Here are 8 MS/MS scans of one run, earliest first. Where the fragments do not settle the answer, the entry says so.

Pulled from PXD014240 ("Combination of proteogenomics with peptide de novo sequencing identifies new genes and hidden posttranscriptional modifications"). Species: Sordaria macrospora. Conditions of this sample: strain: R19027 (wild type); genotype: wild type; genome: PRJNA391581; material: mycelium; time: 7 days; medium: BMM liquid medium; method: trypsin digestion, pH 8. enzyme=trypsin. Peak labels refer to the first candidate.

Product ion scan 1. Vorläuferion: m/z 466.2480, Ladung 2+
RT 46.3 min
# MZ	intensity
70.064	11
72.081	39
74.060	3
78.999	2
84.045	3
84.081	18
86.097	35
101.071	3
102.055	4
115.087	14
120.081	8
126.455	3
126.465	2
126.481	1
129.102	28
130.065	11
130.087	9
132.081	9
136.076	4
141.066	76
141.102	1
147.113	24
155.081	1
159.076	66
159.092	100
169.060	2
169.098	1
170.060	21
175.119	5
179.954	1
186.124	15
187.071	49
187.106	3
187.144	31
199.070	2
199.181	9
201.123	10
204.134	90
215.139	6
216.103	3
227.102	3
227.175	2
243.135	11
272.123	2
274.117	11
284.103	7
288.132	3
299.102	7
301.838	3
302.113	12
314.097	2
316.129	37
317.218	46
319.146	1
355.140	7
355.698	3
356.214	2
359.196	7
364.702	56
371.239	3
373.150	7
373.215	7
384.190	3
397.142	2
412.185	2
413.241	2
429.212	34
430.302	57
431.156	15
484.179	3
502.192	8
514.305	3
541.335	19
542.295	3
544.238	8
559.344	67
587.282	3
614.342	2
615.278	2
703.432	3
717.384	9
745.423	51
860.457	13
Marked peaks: y1+ at 147.11, y2+ at 204.13, y3+ at 317.22, y4+ at 430.30, y5+ at 559.34, y6+ at 745.42, y6++ at 373.22, y7+ at 860.46, b2+ at 187.07, b3+ at 373.15, b4+ at 502.19, b5+ at 615.28, y1-H2O+ at 129.10, y1-NH3+ at 130.09, y2-H2O+ at 186.12, y2-NH3+ at 187.11, y5-H2O+ at 541.34, y6-NH3++ at 364.70, b2-H2O+ at 169.06, b3-H2O+ at 355.14, b4-H2O+ at 484.18, a2+ at 159.08, a5+ at 587.28, LI-CO internal at 199.18, EL-CO internal at 215.14, LI internal at 227.18, EL internal at 243.14, DW-CO internal at 274.12, WE-CO internal at 288.13, DW internal at 302.11, WE internal at 316.13, ELIG internal at 413.24, WEL internal at 429.21, DWE internal at 431.16, WELI internal at 542.30, DWEL internal at 544.24, imm(E-H2O) at 84.05, imm(K-NH3) at 84.08, imm(L/I) at 86.10, imm(E) at 102.06, imm(W) at 159.09
Likeliest peptide: ADWELIGK - 99%
Error: +0.4 ppm
Cleavages seen: 7 of 7
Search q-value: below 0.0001
From protein: Large ribosomal subunit protein uL30m (SMACR_06776, A0A8S8ZPK3)
Protein's organism: Sordaria macrospora

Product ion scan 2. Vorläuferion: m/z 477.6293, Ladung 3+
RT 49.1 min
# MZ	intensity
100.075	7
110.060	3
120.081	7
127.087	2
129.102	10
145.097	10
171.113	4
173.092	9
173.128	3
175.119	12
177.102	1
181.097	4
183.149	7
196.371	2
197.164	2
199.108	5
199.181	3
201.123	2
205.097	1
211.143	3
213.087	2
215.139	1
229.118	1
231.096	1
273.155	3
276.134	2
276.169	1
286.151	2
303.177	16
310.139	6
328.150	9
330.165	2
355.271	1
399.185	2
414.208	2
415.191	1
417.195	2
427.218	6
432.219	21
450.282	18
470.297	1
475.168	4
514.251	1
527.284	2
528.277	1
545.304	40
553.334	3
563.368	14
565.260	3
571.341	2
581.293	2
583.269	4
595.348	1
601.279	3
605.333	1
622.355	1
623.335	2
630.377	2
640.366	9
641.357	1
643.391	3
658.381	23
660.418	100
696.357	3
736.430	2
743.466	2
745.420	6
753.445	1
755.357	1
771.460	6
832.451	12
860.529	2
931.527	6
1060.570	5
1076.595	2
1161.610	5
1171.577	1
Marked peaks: y1+ at 175.12, y3+ at 450.28, y4+ at 563.37, y5+ at 660.42, y7+ at 860.53, y9+ at 1076.60, y10++ at 595.35, b3+ at 355.27, b4+ at 470.30, b5+ at 571.34, b6+ at 658.38, b7+ at 771.46, y5-NH3+ at 643.39, b5-H2O+ at 553.33, b6-H2O+ at 640.37, b6-NH3+ at 641.36, b7-H2O+ at 753.45, a6+ at 630.38, a7+ at 743.47, SI-CO internal at 173.13, IP-CO internal at 183.15, SI internal at 201.12, IP internal at 211.14, LD internal at 229.12, FK internal at 276.17, LDT internal at 330.17, LDTS internal at 417.20, imm(F) at 120.08
Likeliest peptide: KLLDTSIPLFKR - 99%
Error: +0.3 ppm
Cleavages seen: 9 of 11
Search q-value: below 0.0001
From protein: Deoxyhypusine hydroxylase (LIA1, A0A8S9A426)
Protein's organism: Sordaria macrospora
Looks chimeric with: ATPTEVSSILEQR (3+), giving b2+ at 173.09, y2+ at 303.18, y3+ at 432.22, y4+ at 545.30, y6+ at 745.42, y7+ at 832.45, y10+ at 1161.61

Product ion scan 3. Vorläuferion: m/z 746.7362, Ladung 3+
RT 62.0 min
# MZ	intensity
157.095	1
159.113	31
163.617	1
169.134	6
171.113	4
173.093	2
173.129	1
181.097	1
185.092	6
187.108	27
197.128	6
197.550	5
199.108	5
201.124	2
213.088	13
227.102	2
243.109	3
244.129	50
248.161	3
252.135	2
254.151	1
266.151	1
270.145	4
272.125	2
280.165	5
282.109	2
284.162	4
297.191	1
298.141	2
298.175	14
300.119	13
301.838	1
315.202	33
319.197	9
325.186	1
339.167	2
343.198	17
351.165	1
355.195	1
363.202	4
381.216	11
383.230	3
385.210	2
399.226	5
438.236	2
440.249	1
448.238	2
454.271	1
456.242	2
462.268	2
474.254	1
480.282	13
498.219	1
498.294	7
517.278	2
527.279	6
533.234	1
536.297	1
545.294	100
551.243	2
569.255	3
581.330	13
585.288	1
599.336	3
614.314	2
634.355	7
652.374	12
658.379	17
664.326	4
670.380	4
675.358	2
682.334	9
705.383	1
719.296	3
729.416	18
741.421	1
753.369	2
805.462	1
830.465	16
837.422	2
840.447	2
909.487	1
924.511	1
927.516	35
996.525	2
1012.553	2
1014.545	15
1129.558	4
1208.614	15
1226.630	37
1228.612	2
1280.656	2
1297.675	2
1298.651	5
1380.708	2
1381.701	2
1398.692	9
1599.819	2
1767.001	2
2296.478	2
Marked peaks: y2+ at 248.16, y3+ at 319.20, y4+ at 448.24, y5+ at 545.29, y6+ at 658.38, y7+ at 729.42, y8+ at 830.47, y9+ at 927.52, y10+ at 1014.55, y11+ at 1129.56, y12+ at 1226.63, y13+ at 1297.68, y14+ at 1398.69, b2+ at 187.11, b3+ at 244.13, b4+ at 343.20, b5+ at 440.25, b8+ at 741.42, b11+ at 1012.55, y5-H2O+ at 527.28, y10-H2O+ at 996.53, y12-H2O+ at 1208.61, y13-NH3+ at 1280.66, y14-H2O+ at 1380.71, y14-NH3+ at 1381.70, b4-H2O+ at 325.19, a2+ at 159.11, a4+ at 315.20, VP-CO internal at 169.13, PT-CO internal at 171.11, TA internal at 173.09, VT-CO internal at 173.13, PT-H2O internal at 181.10, SP internal at 185.09, VP internal at 197.13, PT internal at 199.11, VT internal at 201.12, PD internal at 213.09, PE internal at 227.10, TAP-H2O internal at 252.14, GVP internal at 254.15, TAP internal at 270.15, PVT-H2O internal at 280.17, PDS-H2O internal at 282.11, PEA internal at 298.14, PVT internal at 298.18, PDS internal at 300.12, PTAI internal at 383.23, PVTT internal at 399.23, PTAIP internal at 480.28, PDSPT internal at 498.22, PVTTV internal at 498.29, PDSPTA internal at 569.26, PVTTVT internal at 599.34
Likeliest peptide: SVGVPVTTVTAPDSPTAIPEATK - 99%
Error: +3.4 ppm
Cleavages seen: 18 of 22
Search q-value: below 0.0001
From protein: Phosphodiesterase (SMACR_01913, A0A8S8ZWZ8)
Protein's organism: Sordaria macrospora

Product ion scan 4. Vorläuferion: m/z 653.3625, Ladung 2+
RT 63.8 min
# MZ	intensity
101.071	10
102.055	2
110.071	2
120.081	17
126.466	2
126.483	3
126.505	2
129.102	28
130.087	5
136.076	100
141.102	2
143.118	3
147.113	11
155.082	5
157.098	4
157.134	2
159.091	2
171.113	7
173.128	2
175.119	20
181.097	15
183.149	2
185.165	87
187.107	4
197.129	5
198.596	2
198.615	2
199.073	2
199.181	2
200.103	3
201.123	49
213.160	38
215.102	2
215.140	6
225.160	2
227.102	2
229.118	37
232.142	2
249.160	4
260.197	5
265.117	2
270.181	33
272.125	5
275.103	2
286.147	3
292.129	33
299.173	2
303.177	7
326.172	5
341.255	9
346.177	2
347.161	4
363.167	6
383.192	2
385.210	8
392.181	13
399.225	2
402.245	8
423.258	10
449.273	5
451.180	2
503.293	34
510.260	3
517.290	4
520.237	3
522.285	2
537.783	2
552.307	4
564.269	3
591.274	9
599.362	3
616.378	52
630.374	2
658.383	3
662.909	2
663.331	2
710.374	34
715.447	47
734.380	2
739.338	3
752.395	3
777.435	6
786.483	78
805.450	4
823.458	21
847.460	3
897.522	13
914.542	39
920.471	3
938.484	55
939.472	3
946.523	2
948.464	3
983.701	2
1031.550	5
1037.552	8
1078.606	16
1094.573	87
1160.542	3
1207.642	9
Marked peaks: y1+ at 175.12, y2+ at 303.18, y3+ at 402.25, y4+ at 503.29, y5+ at 616.38, y6+ at 715.45, y7+ at 786.48, y8+ at 914.54, b2+ at 229.12, b3+ at 392.18, b4+ at 520.24, b5+ at 591.27, y2-NH3+ at 286.15, y8-NH3+ at 897.52, a2+ at 201.12, AV-CO internal at 143.12, AV internal at 171.11, VL-CO internal at 185.17, LT-H2O internal at 197.13, QA internal at 200.10, VL internal at 213.16, LT internal at 215.14, YQ internal at 292.13, QAV internal at 299.17, YQA internal at 363.17, imm(Q) at 101.07, imm(Y) at 136.08
Likeliest peptide: DLYQAVLTVQR - 99%
Error: +1.2 ppm
Cleavages seen: 9 of 10
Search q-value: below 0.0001
From protein: Xaa-Pro aminopeptidase (SMACR_07000, A0A8S8ZN88)
Protein's organism: Sordaria macrospora

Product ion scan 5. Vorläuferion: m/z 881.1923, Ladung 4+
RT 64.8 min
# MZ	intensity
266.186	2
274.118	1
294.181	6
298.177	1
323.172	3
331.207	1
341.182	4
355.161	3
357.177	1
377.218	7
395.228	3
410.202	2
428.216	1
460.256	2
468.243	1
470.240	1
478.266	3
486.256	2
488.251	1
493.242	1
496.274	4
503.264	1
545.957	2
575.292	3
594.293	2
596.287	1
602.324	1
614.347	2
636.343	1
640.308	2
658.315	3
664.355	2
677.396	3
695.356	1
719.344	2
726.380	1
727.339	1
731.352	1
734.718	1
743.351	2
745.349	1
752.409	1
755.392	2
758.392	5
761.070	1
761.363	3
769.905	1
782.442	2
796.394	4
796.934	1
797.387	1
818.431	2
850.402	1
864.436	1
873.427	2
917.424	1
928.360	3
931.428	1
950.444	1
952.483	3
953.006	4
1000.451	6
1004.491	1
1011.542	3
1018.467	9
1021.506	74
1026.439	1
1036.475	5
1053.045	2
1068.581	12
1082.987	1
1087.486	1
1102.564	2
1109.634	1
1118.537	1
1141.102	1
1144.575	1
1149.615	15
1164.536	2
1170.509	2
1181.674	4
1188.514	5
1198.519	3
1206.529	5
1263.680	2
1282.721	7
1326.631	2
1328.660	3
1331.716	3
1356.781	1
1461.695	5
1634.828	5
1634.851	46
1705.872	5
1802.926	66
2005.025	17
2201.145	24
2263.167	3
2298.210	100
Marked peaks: y5+ at 594.29, y6+ at 695.36, y7+ at 796.39, y9+ at 1021.51, y10+ at 1149.62, y15+ at 1634.85, y16+ at 1705.87, y17+ at 1802.93, y18++ at 952.48, y19+ at 2005.03, y21+ at 2201.15, y22+ at 2298.21, b4+ at 357.18, b5+ at 428.22, b10+ at 1036.48, y9-NH3+ at 1004.49, y22-NH3++ at 1141.10, b5-H2O+ at 410.20, b7-H2O+ at 658.32, b8-H2O+ at 745.35, b9-H2O+ at 931.43, b10-H2O+ at 1018.47, b12-H2O+ at 1206.53, SW internal at 274.12, PPV internal at 294.18, PVT internal at 298.18, TPAA internal at 341.18, TPPV internal at 395.23, PSSTL internal at 486.26, PAATF internal at 488.25, PPVTT internal at 496.27, PSSTLK internal at 614.35
Likeliest peptide: STPAATFSWSSTPPVTTPAPSSTLKPQTTGSQFR - 90%
Error: -2.1 ppm
Cleavages seen: 15 of 33
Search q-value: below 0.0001
From protein: Protein kinase domain-containing protein (SMACR_03392, A0A8S8ZQ07)
Protein's organism: Sordaria macrospora

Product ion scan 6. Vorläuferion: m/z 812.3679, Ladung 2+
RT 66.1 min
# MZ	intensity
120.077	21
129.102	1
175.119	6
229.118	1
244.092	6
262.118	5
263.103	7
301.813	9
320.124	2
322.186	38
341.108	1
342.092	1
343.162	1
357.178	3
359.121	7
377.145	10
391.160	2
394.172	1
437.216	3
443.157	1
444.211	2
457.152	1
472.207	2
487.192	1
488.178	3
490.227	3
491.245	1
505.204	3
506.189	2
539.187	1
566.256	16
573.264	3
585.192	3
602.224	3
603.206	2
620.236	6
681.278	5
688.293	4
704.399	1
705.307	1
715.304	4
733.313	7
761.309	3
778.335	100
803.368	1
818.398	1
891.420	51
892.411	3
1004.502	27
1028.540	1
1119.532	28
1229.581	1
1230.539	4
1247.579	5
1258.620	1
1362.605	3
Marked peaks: y1+ at 175.12, y2+ at 322.19, y3+ at 437.22, y4+ at 566.26, y5+ at 681.28, y6+ at 778.34, y7+ at 891.42, y8+ at 1004.50, y9+ at 1119.53, y10+ at 1247.58, y11+ at 1362.61, b3+ at 262.12, b4+ at 377.15, b5+ at 505.20, b6+ at 620.24, b7+ at 733.31, y6-NH3+ at 761.31, y10-H2O+ at 1229.58, b5-H2O+ at 487.19, b5-NH3+ at 488.18, b6-H2O+ at 602.22, b6-NH3+ at 603.21, b7-H2O+ at 715.30, parent-H2O++ at 803.37, DI internal at 229.12, DQ internal at 244.09, FD internal at 263.10, GFD internal at 320.12, QDI internal at 357.18, DQD internal at 359.12, FDQ internal at 391.16, PDED internal at 457.15, FDQD internal at 506.19
Likeliest peptide: GGFDQDILPDEDFR - 99%
Error: -0.0 ppm
Cleavages seen: 11 of 13
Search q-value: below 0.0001
From protein: BRO domain-containing protein 1 (SMACR_01835, A0A8S9A5V3)
Protein's organism: Sordaria macrospora

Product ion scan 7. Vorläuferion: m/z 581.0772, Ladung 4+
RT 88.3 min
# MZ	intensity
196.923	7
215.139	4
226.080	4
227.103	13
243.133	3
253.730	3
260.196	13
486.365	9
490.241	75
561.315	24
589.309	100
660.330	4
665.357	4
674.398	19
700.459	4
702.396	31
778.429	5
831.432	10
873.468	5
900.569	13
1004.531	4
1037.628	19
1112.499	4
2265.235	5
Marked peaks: y2+ at 260.20, y4+ at 486.37, y6+ at 700.46, y8+ at 900.57, y9+ at 1037.63, b4+ at 490.24, b5+ at 589.31, b6+ at 702.40, b7+ at 831.43, a5+ at 561.32, a6+ at 674.40, IE-CO internal at 215.14, PE internal at 227.10, IE internal at 243.13
Likeliest peptide: RFGEVIENPEIHSLVDILLK - 90%
Error: +0.3 ppm
Cleavages seen: 9 of 19
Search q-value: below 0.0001
From protein: eIF-2-alpha kinase activator GCN1 (SMACR_07644, A0A8S8ZWV6)
Protein's organism: Sordaria macrospora

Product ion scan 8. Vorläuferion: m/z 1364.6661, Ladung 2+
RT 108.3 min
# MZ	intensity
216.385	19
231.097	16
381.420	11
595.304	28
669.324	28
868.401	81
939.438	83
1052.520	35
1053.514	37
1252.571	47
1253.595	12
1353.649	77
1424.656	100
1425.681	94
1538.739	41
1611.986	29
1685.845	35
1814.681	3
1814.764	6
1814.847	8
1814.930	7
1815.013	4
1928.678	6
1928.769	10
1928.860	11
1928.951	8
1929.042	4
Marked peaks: y5+ at 595.30, y8+ at 868.40, y9+ at 939.44, y10+ at 1052.52, y13+ at 1353.65, b7-H2O+ at 669.32, y10+ M+1 at 1053.51
Likeliest peptide: SITEQGALDEFLATAELAGTDFTAEK - 60%